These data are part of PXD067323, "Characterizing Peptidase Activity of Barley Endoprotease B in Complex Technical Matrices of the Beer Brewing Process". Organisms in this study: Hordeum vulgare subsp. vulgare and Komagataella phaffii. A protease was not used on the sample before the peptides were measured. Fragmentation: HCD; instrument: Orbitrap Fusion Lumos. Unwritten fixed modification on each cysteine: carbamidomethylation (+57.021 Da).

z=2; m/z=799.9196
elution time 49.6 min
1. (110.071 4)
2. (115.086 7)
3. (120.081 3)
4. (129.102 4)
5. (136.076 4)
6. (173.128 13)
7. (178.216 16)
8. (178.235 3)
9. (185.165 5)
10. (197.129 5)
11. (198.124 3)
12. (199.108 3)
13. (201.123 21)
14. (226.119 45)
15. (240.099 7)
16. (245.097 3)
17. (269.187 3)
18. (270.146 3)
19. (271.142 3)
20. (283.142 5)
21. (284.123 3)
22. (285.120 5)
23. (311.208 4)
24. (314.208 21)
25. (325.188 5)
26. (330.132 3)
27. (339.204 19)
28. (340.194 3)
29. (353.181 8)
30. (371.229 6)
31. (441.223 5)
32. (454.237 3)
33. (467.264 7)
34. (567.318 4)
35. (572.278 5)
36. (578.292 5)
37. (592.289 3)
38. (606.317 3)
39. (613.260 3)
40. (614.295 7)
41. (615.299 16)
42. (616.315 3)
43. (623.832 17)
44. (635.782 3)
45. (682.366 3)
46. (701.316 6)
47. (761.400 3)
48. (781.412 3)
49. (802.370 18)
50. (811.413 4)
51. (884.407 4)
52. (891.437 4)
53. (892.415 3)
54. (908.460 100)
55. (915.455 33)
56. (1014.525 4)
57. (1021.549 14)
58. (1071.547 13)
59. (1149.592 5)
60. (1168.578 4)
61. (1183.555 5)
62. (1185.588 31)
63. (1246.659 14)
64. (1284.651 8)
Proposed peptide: [-17.0265]-QQLPQIPEQIRHE (50%) or [-17.0265]-QQLPQIPEQLRHE (50%)
Peak identities (first sequence): 110.07 = H immonium | 240.10 = b2 | 285.12 = y2 | 325.19 = a3 | 339.20 = int. QLP | 353.18 = b3 | 441.22 = y3 | 467.26 = int. QLPQ | 578.29 = b5 | 623.83 = y10(2+) | 682.37 = y5 | 811.41 = y6 | 891.44 = y7-NH3 | 908.46 = y7 | 1021.55 = y8 | 1246.66 = y10